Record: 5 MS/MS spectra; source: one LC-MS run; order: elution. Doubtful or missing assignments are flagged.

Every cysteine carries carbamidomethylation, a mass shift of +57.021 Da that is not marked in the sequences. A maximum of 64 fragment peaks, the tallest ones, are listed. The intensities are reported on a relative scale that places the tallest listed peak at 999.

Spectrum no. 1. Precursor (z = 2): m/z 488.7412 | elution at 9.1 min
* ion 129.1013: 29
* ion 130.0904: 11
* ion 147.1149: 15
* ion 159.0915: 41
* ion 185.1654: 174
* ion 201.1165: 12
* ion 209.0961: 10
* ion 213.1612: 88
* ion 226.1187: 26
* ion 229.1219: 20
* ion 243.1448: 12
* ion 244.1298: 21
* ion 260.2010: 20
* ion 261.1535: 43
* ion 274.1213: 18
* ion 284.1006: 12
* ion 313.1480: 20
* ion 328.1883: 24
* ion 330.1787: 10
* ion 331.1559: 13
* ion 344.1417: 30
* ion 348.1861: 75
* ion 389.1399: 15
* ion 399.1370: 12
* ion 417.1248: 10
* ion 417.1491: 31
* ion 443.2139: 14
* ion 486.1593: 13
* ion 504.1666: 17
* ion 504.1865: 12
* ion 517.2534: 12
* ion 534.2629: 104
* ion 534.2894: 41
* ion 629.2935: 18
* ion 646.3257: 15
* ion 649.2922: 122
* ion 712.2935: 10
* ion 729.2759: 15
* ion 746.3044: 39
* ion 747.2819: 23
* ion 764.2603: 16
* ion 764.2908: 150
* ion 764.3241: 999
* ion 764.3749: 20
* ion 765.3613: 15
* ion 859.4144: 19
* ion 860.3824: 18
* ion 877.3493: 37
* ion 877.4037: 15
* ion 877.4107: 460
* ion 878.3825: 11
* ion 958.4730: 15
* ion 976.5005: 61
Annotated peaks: y(1) (147.1149) | y(4) (534.2629) | y(5) (649.2922) | b(2) (229.1219) | b(3) (328.1883) | b(4) (443.2139) | y(1)-H2O (129.1013)
Hits:
1. DIVDSHYK, 30%

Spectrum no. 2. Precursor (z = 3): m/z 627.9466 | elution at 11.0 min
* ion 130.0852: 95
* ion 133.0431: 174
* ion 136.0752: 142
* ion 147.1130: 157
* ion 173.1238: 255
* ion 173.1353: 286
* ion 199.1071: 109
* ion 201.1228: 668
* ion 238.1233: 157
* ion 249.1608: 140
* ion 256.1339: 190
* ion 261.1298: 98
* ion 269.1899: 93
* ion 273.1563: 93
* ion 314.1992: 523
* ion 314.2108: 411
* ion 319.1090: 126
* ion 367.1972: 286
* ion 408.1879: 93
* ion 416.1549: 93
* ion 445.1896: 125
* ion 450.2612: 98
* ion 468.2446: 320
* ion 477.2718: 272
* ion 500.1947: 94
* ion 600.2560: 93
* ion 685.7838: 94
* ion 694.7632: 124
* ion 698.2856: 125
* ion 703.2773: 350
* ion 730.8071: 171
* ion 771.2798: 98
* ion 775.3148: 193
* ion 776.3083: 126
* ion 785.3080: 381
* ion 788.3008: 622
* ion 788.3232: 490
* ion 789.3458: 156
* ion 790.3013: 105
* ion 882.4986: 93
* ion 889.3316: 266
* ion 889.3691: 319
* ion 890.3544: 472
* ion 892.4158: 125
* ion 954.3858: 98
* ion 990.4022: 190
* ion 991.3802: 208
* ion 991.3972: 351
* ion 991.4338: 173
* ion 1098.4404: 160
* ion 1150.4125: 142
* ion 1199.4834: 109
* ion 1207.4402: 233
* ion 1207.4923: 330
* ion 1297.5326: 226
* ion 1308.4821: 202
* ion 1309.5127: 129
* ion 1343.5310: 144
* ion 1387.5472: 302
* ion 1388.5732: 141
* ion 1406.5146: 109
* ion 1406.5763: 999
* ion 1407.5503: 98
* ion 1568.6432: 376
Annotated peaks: y(1) (147.1130) | y(3) (367.1972) | y(4) (468.2446) | y(6) (788.3008) | y(7) (889.3691) | y(7)(2+) (445.1896) | y(8) (990.4022) | y(9) (1150.4125) | y(10) (1207.4402) | y(11) (1308.4821) | y(12)(2+) (703.2773) | y(13) (1568.6432) | b(2) (201.1228) | b(3) (314.2108) | b(4) (477.2718) | b(8) (892.4158) | y(1)-NH3 (130.0852) | y(6)-NH3 (771.2798) | y(12)-H2O (1387.5472) | y(12)-NH3(2+) (694.7632) | y(13)-NH3(2+) (776.3083) | int. TGC (319.1090) | imm C(cam) (133.0431) | imm Y (136.0752)
Hits:
1. SLIYPTGCTTCCTGYK, 99%
Modifications: only the fixed ones
Elemental formula: C79H124N20O27S3
Precursor error: +3.9 ppm

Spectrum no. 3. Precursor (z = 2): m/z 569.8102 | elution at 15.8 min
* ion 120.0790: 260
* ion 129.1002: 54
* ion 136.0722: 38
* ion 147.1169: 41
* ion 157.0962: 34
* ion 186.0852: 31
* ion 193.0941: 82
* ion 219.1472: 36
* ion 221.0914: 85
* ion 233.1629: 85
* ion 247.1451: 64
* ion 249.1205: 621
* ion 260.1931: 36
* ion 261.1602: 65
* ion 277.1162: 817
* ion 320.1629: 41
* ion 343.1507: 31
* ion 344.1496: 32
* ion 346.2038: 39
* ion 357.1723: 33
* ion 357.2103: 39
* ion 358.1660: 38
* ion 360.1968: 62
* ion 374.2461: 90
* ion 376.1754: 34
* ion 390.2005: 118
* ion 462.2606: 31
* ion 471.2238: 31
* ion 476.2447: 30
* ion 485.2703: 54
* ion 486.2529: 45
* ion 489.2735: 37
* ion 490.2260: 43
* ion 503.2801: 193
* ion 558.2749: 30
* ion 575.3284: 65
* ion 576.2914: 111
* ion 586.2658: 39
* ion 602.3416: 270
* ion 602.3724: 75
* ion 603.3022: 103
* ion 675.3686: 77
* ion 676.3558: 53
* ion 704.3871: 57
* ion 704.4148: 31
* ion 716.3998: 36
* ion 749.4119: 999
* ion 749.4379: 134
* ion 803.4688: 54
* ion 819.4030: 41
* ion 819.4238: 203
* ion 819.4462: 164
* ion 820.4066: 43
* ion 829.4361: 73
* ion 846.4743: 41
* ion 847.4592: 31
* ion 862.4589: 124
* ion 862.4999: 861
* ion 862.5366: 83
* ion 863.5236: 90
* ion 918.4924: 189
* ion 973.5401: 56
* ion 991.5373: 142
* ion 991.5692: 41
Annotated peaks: y(2) (260.1931) | y(4) (503.2801) | y(5) (602.3416) | y(6) (749.4119) | y(7) (862.4999) | y(8) (991.5373) | b(2) (277.1162) | b(3) (390.2005) | y(1)-H2O (129.1002) | y(3)-NH3 (357.2103) | y(4)-H2O (485.2703) | y(4)-NH3 (486.2529) | y(8)-H2O (973.5401) | a(2) (249.1205) | int. IF-CO (233.1629) | int. IF (261.1602) | int. ENL (357.1723) | int. FVEN (490.2260) | imm F (120.0790)
Hits:
1. FEIFVENLK, 99%
Modifications: none
Elemental formula: C55H83N11O15
Precursor error: -1.0 ppm

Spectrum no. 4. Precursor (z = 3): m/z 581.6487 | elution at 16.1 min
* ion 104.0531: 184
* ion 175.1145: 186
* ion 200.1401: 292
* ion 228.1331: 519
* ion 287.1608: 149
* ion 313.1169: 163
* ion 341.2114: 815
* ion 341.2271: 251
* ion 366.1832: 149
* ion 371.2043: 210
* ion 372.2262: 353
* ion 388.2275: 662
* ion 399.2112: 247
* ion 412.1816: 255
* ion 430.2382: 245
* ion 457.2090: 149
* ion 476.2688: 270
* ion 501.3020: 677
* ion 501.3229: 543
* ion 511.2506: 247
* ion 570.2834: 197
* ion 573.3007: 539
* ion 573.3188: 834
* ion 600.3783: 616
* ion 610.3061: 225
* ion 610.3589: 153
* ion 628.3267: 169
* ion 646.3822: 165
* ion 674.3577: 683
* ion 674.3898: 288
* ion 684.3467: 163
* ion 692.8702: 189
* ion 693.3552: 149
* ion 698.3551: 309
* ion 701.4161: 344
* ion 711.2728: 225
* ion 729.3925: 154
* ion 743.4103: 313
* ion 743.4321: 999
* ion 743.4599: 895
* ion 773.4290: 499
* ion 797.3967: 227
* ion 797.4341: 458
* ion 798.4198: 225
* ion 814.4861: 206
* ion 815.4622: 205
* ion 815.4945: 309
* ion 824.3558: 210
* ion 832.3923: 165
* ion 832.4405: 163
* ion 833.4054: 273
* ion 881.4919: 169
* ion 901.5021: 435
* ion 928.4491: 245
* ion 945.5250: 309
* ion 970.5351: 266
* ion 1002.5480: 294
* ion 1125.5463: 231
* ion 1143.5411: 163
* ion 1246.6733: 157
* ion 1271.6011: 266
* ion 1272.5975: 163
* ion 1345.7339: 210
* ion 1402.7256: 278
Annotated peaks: y(4) (476.2688) | y(5) (573.3188) | y(5)(2+) (287.1608) | y(6) (674.3577) | y(7) (773.4290) | y(9) (901.5021) | y(10) (1002.5480) | b(7) (628.3267) | b(11) (970.5351) | b(4)-H2O (313.1169) | b(5)-H2O (412.1816) | b(6)-H2O (511.2506) | b(10)-H2O (881.4919)
Hits:
1. EGGSVVVLTGAVTPPGFR, 90%
Modifications: none
Elemental formula: C78H127N21O24
Precursor error: -6.9 ppm

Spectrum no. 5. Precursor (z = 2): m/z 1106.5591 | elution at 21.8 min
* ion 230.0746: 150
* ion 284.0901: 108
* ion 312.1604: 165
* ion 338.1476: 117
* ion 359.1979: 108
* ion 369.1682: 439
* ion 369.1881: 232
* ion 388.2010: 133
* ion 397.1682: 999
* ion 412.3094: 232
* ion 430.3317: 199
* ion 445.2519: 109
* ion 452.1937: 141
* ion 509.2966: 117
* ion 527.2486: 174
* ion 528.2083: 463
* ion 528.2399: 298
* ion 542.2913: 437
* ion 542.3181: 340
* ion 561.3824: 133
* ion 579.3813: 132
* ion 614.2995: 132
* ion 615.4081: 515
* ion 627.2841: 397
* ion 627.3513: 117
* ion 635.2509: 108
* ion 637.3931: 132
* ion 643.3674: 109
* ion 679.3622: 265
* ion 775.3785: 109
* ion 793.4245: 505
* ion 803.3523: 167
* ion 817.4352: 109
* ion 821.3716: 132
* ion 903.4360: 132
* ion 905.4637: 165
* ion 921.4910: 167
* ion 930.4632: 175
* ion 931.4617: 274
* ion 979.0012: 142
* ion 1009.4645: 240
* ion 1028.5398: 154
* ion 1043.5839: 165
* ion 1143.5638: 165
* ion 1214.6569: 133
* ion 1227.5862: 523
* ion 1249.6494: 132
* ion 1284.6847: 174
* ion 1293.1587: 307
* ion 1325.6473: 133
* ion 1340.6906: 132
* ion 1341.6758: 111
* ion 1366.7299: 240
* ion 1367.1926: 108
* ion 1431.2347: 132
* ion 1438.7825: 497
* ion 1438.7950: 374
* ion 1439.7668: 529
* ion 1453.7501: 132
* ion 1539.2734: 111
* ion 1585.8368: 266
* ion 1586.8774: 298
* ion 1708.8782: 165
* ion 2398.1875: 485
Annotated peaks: y(7) (793.4245) | y(8) (930.4632) | y(9) (1043.5839) | y(13) (1438.7825) | y(14) (1585.8368) | b(3) (284.0901) | b(4) (397.1682) | b(5) (528.2083) | b(6) (627.2841) | b(14)-NH3(2+) (775.3785)
Hits:
1. [-17.0265]-QGDIMVFPQGLLHFQINSGK, 90%
Modifications: cyclisation to pyroglutamate on the N-terminus
Elemental formula: C101H154N26O28S
Precursor error: -5.0 ppm

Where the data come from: Digestion: trypsin. The instrument was TripleTOF 5600.